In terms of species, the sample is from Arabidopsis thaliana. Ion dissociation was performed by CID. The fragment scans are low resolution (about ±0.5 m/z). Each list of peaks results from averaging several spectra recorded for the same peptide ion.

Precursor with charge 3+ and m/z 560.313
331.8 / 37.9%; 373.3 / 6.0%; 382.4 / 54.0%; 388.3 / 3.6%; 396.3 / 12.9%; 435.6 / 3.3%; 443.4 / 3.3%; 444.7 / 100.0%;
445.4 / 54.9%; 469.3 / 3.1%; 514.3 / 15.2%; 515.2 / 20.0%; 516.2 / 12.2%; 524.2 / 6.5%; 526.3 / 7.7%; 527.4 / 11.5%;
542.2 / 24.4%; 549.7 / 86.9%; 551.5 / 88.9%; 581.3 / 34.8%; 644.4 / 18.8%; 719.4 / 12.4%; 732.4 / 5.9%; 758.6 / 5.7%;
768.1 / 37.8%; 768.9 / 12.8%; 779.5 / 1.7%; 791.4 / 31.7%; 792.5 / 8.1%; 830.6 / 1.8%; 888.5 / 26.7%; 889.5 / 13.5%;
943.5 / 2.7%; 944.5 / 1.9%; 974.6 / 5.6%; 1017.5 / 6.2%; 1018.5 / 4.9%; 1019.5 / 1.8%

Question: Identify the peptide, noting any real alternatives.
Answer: {"[iTRAQ4plex]-VEAHPIPEHPRPR": 0.99}

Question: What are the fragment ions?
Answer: 331.8 y5^2+, 373.3 b2, 396.3 y6^2+ or b6^2+, 444.7 y7^2+ or b7^2+, 549.7 y9^2+, 581.3 b4, 644.4 y5-H2O, 791.4 y6 or b6, 888.5 y7 or b7, 1017.5 b8, 1018.5 b8 13C